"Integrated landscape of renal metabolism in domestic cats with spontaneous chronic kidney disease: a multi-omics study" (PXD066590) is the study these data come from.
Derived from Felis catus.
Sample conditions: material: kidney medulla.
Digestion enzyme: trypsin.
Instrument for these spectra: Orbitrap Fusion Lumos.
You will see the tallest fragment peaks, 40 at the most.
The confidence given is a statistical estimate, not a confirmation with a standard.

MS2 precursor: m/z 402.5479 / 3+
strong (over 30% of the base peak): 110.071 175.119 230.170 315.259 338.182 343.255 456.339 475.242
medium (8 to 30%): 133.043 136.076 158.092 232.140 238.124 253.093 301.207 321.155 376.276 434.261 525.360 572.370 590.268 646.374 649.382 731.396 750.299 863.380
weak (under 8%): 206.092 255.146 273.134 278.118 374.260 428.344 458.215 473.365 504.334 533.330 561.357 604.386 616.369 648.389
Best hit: (+229.16)-LLC(+57.02)DHYR (secure, 99%)
Calculated mass: 1204.6226 Da | Precursor error: -0.6 ppm | Share of listed intensity explained: 76% | Protein: Aminoacyl tRNA synthase complex-interacting multifunctional protein 2 (AIMP2, A0ABI7WM67) | Protein positions: 141-147 | Protein's organism: Felis catus | Precursor neutral mass: 1204.622 Da | Residues the ladder does not order: none
Matched peaks: y(1) +R at 175.119; y(2) +Y at 338.182; y(3) +H at 475.242; y(3)++ at 238.124; y(4) +D at 590.268; y(5) +C(+57.02) at 750.299; y(6) +L at 863.380; b(1) +(+229.16)-L at 343.255; b(2) +L at 456.339; b(3) +C(+57.02) at 616.369; b(4) +D at 731.396; y(1)-NH3 at 158.092; y(2)-NH3 at 321.155; y(3)-NH3 at 458.215; a(1) at 315.259; a(2) at 428.344; internal DH at 253.093; immonium H at 110.071; immonium C(cam) at 133.043; immonium Y at 136.076; cleaved tag at 230.170